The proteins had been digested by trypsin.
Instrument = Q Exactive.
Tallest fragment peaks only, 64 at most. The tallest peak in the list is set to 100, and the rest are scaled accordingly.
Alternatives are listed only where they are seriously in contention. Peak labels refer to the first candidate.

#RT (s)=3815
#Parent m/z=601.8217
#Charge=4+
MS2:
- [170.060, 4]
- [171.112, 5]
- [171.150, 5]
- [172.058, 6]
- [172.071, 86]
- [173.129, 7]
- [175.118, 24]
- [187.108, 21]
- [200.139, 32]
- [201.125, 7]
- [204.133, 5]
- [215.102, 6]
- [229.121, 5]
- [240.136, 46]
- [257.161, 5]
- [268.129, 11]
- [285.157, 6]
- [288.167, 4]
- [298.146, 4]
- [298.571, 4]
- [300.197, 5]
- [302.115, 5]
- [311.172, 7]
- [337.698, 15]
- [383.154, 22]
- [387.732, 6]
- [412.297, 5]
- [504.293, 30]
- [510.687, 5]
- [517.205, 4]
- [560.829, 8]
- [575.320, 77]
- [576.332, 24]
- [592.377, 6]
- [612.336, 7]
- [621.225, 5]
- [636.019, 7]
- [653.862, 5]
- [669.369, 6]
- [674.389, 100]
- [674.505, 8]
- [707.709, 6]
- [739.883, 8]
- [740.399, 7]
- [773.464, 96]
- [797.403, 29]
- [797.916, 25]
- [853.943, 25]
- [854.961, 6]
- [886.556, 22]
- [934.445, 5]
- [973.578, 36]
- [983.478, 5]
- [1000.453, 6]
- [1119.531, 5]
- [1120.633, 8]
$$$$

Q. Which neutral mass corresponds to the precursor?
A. 2403.258 Da, obtained as 4 × (m/z − 1.00728).

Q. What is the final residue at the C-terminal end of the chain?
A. Arginine [R].

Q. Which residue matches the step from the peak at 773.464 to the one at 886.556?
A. gap=113.092; residue=leucine or isoleucine (L/I); residue mass=113.084

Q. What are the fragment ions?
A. 175.12 [y1], 504.29 [y4], 575.32 [y5], 288.17 [y5++], 674.39 [y6], 337.70 [y6++], 773.46 [y7], 886.56 [y8], 973.58 [y9], 1120.63 [y10], 560.83 [y10++], 653.86 [y11++], 739.88 [y13++], 797.40 [y14++], 853.94 [y15++], 612.34 [y16+++], 636.02 [y17+++], 172.07 [b2], 285.16 [b3], 268.13 [b3-NH3], 383.15 [b4-NH3], 257.16 [a3], 171.11 [internal VA], 173.13 [internal SI-CO], 187.11 [internal DV-CO], 200.14 [internal AK], 201.13 [internal SI], 215.10 [internal DV], 302.12 [internal DW]

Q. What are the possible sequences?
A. GNLDVAKLN(deam)GDWFSIVVASNKR - 0.98

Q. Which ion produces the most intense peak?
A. m/z 674.389 represents y6, namely the last 6 residues (VASNKR), charge 1+.

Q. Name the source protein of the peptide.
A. Major urinary protein (P02761), residues 27 to 48 (shared; other genes: 2).

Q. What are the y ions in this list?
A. y1, y4, y5, y6, y7, y8, y9, y10, y11, y13, y14, y15, y16 and y17.